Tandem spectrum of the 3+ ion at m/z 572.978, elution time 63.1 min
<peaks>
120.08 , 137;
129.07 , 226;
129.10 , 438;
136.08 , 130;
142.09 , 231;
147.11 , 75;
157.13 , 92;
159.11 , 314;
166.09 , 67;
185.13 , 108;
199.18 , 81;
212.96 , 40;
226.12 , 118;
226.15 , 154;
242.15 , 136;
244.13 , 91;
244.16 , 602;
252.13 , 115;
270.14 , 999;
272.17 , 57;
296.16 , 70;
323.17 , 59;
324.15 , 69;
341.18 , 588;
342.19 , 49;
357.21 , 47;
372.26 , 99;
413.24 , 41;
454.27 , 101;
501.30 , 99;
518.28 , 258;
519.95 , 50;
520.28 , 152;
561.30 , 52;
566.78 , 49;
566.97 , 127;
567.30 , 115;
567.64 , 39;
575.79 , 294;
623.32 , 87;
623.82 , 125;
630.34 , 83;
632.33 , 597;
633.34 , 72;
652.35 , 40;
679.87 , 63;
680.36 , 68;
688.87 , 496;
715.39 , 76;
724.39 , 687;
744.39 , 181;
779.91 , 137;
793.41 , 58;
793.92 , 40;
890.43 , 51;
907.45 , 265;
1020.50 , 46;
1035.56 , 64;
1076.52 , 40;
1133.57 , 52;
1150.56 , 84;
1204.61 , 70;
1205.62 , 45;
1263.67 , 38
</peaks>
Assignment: (fo)-IQALLDKYNEEKPK (0.85) / anything else (0.15)
Calculated mass: 1715.9094 Da; Intensity explained: 82%; Backbone bonds with an ion: 13 of 13; From protein: Catalase (CAT, P00432); Location: 493-506; Species: Bos taurus; Measured neutral mass: 1715.912 Da
Peak identities: 129.10 y1-H2O, 136.08 Y immonium, 142.09 b1, 147.11 y1, 157.13 int. AL-CO, 185.13 int. AL, 226.15 y2-H2O, 242.15 a2, 244.13 int. DK, 244.16 y2, 252.13 b2-H2O, 270.14 b2, 323.17 b3-H2O, 324.15 b3-NH3, 341.18 b3, 357.21 int. LDK, 372.26 y3, 413.24 int. ALLD, 454.27 b4, 501.30 y4, 518.28 y8 2+, 520.28 int. LDKY, 566.78 y9-H2O 2+, 566.97 p-H2O 3+, 567.30 p-NH3 3+, 575.79 y9 2+, 623.32 y10-H2O 2+, 623.82 y10-NH3 2+, 630.34 y5, 632.33 y10 2+, 679.87 y11-H2O 2+, 680.36 y11-NH3 2+, 688.87 y11 2+, 715.39 y12-H2O 2+, 724.39 y12 2+, 744.39 y6, 779.91 y13-NH3 2+, 890.43 y7-NH3, 907.45 y7, 1150.56 y9

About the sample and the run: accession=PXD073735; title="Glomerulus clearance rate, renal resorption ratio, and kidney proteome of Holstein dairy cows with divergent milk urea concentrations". Species of origin: Bos taurus. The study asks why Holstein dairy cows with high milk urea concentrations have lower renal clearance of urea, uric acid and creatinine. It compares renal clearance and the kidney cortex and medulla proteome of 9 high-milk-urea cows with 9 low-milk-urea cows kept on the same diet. Sample details: strain: German Holstein; material: kidney cortex and medulla; medium: total mixed ration, 15% crude protein. The sample was digested using trypsin. The mass spectrometer was Q Exactive HF.